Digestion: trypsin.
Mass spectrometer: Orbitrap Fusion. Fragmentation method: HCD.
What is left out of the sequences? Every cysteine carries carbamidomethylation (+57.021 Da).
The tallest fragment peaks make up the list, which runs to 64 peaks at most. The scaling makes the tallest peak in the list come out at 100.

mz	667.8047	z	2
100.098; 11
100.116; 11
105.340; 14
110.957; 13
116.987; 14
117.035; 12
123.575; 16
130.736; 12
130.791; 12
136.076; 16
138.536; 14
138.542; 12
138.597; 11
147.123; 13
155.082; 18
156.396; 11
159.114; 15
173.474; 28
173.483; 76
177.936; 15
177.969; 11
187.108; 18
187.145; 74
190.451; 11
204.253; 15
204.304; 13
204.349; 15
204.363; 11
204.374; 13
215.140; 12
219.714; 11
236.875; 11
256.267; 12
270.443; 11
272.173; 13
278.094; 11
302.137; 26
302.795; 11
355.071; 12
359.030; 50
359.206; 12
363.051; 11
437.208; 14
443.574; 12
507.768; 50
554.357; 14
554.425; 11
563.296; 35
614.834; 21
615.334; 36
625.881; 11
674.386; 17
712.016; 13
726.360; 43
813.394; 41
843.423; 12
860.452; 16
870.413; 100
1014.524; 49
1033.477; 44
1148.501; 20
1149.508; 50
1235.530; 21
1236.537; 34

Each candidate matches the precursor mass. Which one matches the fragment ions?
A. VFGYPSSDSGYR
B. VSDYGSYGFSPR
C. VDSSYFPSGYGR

The answer is B, VSDYGSYGFSPR.

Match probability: 99%
Peak labels: 136.076 [immonium Y] | 159.114 [a(2)] | 187.108 [b(2)] | 272.173 [y(2)] | 302.137 [b(3)] | 359.206 [y(3)] | 563.296 [y(5)] | 726.360 [y(6)] | 813.394 [y(7)] | 870.413 [y(8)] | 1033.477 [y(9)] | 1148.501 [y(10)] | 1235.530 [y(11)]